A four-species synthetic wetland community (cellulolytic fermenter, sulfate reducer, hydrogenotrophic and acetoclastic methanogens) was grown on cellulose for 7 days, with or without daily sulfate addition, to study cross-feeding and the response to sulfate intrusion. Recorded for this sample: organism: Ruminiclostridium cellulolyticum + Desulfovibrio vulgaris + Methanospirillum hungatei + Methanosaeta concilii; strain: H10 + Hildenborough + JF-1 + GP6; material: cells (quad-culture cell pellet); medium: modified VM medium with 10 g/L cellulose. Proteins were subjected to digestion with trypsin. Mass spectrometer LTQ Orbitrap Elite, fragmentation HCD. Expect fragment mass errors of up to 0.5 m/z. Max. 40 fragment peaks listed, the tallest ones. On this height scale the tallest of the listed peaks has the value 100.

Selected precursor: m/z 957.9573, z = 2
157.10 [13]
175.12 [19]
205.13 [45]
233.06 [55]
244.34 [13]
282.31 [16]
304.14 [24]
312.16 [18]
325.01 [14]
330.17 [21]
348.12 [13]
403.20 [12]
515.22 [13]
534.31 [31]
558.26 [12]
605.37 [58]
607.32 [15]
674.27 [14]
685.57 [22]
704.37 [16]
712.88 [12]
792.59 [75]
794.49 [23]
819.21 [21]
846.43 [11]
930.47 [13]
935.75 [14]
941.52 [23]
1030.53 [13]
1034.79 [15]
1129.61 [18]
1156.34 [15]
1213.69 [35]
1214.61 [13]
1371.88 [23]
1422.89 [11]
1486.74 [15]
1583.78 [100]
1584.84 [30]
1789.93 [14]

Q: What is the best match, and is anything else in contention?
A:
1. TMVPDSAGSQFFIMVER (secure, 99%)

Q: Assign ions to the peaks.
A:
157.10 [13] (y1-H2O)
175.12 [19] (y1)
205.13 [45] (a2)
233.06 [55] (b2)
244.34 [13] (?)
282.31 [16] (?)
304.14 [24] (y2 or a3)
312.16 [18] (?)
325.01 [14] (?)
330.17 [21] (?)
348.12 [13] (?)
403.20 [12] (y3)
515.22 [13] (?)
534.31 [31] (y4)
558.26 [12] (?)
605.37 [58] (?)
607.32 [15] (y10^2+)
674.27 [14] (a7)
685.57 [22] (?)
704.37 [16] (?)
712.88 [12] (?)
792.59 [75] (y14^2+)
794.49 [23] (y6)
819.21 [21] (?)
846.43 [11] (b9)
930.47 [13] (?)
935.75 [14] (?)
941.52 [23] (y7)
1030.53 [13] (?)
1034.79 [15] (?)
1129.61 [18] (?)
1156.34 [15] (?)
1213.69 [35] (y10)
1214.61 [13] (y10 isotope)
1371.88 [23] (y12)
1422.89 [11] (?)
1486.74 [15] (y13)
1583.78 [100] (y14)
1584.84 [30] (y14 isotope)
1789.93 [14] (?)